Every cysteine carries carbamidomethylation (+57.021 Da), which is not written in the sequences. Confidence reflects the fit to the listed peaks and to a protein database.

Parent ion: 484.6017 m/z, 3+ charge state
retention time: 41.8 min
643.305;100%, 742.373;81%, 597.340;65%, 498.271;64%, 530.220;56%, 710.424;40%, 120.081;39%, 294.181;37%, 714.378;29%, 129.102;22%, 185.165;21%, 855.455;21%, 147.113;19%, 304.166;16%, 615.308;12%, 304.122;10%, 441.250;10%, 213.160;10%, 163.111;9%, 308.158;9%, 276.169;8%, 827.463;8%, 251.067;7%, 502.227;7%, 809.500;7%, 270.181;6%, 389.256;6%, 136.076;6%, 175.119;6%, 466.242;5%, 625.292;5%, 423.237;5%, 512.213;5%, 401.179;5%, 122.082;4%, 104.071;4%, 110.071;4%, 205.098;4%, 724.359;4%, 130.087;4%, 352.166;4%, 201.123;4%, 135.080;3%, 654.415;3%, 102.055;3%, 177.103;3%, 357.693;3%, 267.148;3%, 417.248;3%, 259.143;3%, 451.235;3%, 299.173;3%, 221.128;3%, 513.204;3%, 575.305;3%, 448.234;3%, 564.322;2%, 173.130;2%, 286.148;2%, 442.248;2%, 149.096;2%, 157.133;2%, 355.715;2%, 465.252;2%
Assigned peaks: 147.11: y1; 294.18: y2; 441.25: y3; 221.13: y3++; 498.27: y4; 597.34: y5; 299.17: y5++; 710.42: y6; 355.72: y6++; 286.15: b2; 401.18: b3; 530.22: b4; 643.31: b5; 742.37: b6; 855.46: b7; 129.10: y1-H2O; 130.09: y1-NH3; 276.17: y2-H2O; 423.24: y3-H2O; 512.21: b4-H2O; 625.29: b5-H2O; 724.36: b6-H2O; 102.06: a1; 502.23: a4; 615.31: a5; 714.38: a6; 827.46: a7; 177.10: GF-CO internal; 185.17: LV-CO internal; 205.10: GF internal; 213.16: LV internal; 270.18: IVG internal; 304.17: VGF internal; 352.17: GFF internal; 417.25: IVGF internal; 451.24: VGFF internal; 120.08: immonium F
Potential peptides:
- ERDELVIVGFFK: very high, 99%
Calculated monoisotopic mass: 1450.7820 Da
Precursor error: +0.9 ppm
Intensity explained: 86%
Precursor neutral mass: 1450.783 Da
Order taken from the database: E1-R2

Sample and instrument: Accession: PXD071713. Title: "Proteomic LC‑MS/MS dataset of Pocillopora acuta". The sample comes from Pocillopora acuta. Conditions of this sample: material: whole larvae (pool of 10); time: stage 4 settler. Proteolysis was carried out with trypsin. Acquisition: HCD on Q Exactive HF.